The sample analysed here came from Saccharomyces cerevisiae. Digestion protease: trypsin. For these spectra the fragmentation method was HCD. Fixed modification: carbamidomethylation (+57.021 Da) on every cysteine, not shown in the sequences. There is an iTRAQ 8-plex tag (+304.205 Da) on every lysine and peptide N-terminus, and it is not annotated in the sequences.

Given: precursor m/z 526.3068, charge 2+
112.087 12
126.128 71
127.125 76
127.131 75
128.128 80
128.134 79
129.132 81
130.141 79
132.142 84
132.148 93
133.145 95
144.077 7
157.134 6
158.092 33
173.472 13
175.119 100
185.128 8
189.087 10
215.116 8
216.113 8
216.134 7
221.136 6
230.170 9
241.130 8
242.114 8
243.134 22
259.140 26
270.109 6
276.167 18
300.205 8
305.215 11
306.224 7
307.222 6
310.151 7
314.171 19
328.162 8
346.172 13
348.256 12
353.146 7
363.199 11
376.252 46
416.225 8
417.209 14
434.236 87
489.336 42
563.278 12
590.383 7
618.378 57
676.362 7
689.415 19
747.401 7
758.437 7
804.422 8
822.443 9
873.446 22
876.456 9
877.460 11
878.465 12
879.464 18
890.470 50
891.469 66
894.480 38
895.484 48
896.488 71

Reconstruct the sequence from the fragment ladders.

The precursor appears at m/z 526.3068 with charge 2+; its neutral mass is 1050.599 Da.

Beginning at water plus a proton (19.018), read the y ions from the C-terminus:
y1 175.119: +156.101 = R
y2 276.167: +101.048 = T
y3 363.199: +87.032 = S
y4 434.236: +71.037 = A
y5 563.278: +129.042 = E
y6 676.362: +113.084 = L/I
Step from the final y ion to the whole peptide (MH+): 375.24 = A with the terminal +304.21

b ladder from the N-terminus, baseline proton = 1.007:
b1 376.252: +375.245 = A with the terminal +304.21
b2 489.336: +113.084 = L/I
b3 618.378: +129.042 = E
b4 689.415: +71.037 = A
From: last b ion; to: whole peptide (MH+ - H2O); difference: 344.18 = an unassigned stretch

The peptide comes out as AIEASTR, calculated mass 1050.598 Da. Caveat: nothing in these steps tells L from I.

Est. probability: 99%
Peak annotations: 112.087 (immonium R-NH3) | 158.092 (y1-NH3) | 175.119 (y1) | 259.140 (y2-NH3) | 276.167 (y2) | 305.215 (cleaved tag) | 314.171 (internal-IEA) | 346.172 (y3-NH3) | 348.256 (a1) | 363.199 (y3) | 376.252 (b1) | 416.225 (y4-H2O) | 417.209 (y4-NH3) | 434.236 (y4) | 489.336 (b2) | 563.278 (y5) | 590.383 (a3) | 618.378 (b3) | 676.362 (y6) | 689.415 (b4) | 758.437 (b5-H2O)